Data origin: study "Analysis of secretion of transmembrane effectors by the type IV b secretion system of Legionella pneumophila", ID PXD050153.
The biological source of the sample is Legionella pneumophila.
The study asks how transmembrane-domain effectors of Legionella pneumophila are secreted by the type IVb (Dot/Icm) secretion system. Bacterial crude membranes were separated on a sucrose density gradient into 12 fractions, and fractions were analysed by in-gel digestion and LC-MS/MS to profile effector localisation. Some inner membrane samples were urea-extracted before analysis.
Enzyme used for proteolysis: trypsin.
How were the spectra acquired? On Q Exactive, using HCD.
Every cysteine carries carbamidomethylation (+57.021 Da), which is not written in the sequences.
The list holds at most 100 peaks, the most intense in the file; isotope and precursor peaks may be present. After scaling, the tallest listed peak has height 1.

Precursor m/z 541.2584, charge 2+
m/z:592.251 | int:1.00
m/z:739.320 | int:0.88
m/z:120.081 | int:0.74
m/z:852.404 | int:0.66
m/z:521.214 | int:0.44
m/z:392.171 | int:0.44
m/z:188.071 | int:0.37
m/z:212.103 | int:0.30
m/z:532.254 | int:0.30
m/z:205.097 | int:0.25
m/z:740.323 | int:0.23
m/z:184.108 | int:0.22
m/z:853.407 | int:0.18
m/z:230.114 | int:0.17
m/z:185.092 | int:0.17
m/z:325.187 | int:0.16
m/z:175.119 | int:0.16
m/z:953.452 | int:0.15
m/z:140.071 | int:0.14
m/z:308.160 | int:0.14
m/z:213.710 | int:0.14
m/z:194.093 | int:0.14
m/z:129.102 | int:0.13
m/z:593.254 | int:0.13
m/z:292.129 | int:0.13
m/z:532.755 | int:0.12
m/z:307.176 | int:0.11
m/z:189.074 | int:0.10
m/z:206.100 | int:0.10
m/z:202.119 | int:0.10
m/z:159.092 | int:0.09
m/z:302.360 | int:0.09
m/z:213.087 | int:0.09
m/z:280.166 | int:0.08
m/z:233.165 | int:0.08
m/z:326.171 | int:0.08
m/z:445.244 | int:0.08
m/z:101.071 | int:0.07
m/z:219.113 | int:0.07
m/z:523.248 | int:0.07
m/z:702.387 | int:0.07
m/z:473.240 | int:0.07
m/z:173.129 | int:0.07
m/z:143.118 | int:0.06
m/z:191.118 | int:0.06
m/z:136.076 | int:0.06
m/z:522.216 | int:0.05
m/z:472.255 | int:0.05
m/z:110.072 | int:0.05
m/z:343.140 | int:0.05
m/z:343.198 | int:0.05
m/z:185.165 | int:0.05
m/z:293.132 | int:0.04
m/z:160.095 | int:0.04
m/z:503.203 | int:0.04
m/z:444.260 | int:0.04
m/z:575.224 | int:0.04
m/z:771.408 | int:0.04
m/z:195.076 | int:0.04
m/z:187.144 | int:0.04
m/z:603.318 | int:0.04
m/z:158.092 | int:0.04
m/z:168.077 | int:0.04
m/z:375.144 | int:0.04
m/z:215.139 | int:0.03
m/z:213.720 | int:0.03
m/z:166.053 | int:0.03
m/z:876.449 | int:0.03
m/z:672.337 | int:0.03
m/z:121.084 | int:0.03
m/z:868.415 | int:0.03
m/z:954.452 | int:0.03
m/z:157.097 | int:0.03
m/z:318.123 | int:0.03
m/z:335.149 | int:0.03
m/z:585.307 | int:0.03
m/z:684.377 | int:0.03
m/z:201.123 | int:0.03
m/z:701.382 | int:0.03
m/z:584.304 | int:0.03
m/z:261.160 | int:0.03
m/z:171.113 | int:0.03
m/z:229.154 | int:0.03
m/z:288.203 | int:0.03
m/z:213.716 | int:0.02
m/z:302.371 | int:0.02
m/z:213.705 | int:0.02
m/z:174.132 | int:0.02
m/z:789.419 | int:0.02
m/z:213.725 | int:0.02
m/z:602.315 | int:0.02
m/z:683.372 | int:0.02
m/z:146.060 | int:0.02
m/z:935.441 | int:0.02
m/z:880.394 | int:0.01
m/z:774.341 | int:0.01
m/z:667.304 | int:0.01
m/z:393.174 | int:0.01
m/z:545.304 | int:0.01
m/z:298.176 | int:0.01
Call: QTLFAEGCR 99%
PTMs: only the fixed ones; Calculated monoisotopic mass: 1080.5022 Da; Explained intensity: 65%; Bonds covered: 8 of 8; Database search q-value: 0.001; Measured neutral mass: 1080.502 Da
Fragment ions: 101.07 [a1], 120.08 [F immonium], 121.08 [F immonium M+1], 158.09 [y1-NH3], 175.12 [y1], 187.14 [TL-CO internal], 191.12 [FA-CO internal], 202.12 [a2], 212.10 [b2-H2O], 213.09 [b2-NH3], 215.14 [TL internal], 219.11 [FA internal], 230.11 [b2], 233.17 [LF-CO internal], 261.16 [LF internal], 318.12 [y2-NH3], 325.19 [b3-H2O], 326.17 [b3-NH3], 335.15 [y2], 343.20 [b3], 375.14 [y3-NH3], 392.17 [y3], 393.17 [y3 M+1], 472.26 [b4-H2O], 473.24 [b4-NH3], 503.20 [y4-H2O], 521.21 [y4], 522.22 [y4 M+1], 532.25 [precursor-H2O²⁺], 532.76 [precursor-H2O²⁺ M+1], 575.22 [y5-NH3], 592.25 [y5], 593.25 [y5 M+1], 672.34 [b6-H2O], 739.32 [y6], 740.32 [y6 M+1], 852.40 [y7], 853.41 [y7 M+1], 935.44 [y8-H2O], 953.45 [y8], 954.45 [y8 M+1]